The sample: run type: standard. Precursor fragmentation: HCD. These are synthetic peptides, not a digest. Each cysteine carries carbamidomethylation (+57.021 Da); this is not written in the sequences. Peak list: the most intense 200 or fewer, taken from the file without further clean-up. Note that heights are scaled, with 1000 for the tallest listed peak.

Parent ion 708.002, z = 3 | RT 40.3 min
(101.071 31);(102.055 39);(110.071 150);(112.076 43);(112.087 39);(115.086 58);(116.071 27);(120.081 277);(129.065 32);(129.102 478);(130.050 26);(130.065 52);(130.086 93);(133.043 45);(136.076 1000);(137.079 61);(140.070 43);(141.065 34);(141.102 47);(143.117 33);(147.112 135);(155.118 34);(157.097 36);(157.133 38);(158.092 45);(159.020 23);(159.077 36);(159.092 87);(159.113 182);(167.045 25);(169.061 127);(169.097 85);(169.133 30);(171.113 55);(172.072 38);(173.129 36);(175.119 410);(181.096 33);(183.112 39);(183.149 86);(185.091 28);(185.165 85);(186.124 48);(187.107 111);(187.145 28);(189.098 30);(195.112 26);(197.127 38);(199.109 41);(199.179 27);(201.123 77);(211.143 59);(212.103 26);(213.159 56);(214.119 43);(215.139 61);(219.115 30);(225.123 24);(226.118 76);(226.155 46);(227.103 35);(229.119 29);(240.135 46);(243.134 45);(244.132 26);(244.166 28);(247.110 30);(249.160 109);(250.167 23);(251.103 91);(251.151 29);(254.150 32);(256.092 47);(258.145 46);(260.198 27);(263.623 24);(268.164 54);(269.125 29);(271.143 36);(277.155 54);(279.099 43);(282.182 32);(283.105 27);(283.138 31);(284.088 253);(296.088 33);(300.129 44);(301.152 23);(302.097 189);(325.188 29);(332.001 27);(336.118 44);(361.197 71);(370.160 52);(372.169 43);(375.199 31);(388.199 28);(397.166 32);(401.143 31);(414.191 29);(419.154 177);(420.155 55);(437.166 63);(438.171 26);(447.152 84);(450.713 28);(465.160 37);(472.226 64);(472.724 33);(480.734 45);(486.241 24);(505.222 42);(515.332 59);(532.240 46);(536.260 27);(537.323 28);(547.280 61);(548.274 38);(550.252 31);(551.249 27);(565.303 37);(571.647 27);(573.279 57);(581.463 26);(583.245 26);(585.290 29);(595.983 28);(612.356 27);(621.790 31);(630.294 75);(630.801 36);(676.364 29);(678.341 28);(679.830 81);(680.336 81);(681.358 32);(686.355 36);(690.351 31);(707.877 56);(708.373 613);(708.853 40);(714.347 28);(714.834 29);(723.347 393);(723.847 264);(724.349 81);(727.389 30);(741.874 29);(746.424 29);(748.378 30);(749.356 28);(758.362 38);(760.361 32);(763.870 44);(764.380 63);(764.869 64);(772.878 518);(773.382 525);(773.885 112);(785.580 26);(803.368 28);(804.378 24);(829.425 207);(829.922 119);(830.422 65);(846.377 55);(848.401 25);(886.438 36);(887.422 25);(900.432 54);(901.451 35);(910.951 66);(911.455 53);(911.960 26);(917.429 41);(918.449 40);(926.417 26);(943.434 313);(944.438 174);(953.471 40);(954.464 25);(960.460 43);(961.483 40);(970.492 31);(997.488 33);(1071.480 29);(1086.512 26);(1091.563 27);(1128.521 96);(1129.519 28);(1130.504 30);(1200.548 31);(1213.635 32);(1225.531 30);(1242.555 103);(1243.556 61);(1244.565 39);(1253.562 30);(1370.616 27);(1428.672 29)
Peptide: EGDYIVSVNGQPCRWWR, probability 99%
Mods: only the fixed ones | Formula: C94H136N28O27S | Bonds covered: 11 of 16 | Residues the ladder does not order: E1-D3, G10-Q11, P12-R14
Peak identities:
136.076 → imm Y
773.382 → y12 2+ M+1
772.878 → y12 2+
175.119 → y1
723.347 → y11 2+
943.434 → y6-NH3
723.847 → y11 2+ M+1
284.088 → b3-H2O
829.425 → y13 2+
302.097 → b3
159.113 → VS-CO internal
944.438 → y6-NH3 M+1
169.061 → b2-H2O
829.922 → y13 2+ M+1
773.885 → y12 2+ M+2
187.107 → VS internal
249.160 → YI-CO internal
1242.555 → b12-NH3
1128.521 → y8-NH3
251.103 → DY-CO internal
159.092 → imm W
169.097 → VS-H2O internal
185.165 → IV-CO internal
447.152 → b4-H2O
724.349 → y11 2+ M+2
680.336 → y10 2+ M+1
679.830 → y10 2+
226.118 → QP internal
630.294 → y9 2+
361.197 → y2
910.951 → y14 2+
830.422 → y13 2+ M+2
472.226 → y6-NH3 2+
437.166 → a4
137.079 → imm Y M+1
1243.556 → b12-NH3 M+1
547.280 → y3
573.279 → y8 2+
213.159 → IV internal
846.377 → y5-NH3
277.155 → YI internal
911.455 → y14 2+ M+1
186.124 → VN-CO internal
133.043 → imm C(cam)
158.092 → y1-NH3
480.734 → y6 2+
300.129 → NGQ internal
336.118 → GDY internal
763.870 → y12-H2O 2+
279.099 → DY internal
960.460 → y6
214.119 → VN internal
102.055 → a1
1244.565 → b12-NH3 M+2
112.087 → imm R-NH3
172.072 → NG internal
465.160 → b4
630.801 → y9 2+ M+1
686.355 → y4-NH3
159.077 → a2
472.724 → y6-NH3 2+ M+1
621.790 → y9-NH3 2+
101.071 → imm Q
283.138 → GQP internal
1428.672 → y11-NH3
714.834 → y11-NH3 2+
414.191 → PCR internal
1071.480 → y7-NH3
1129.519 → y8-NH3 M+1
714.347 → y11-H2O 2+
438.171 → a4 M+1
911.960 → y14 2+ M+2
301.152 → SVN internal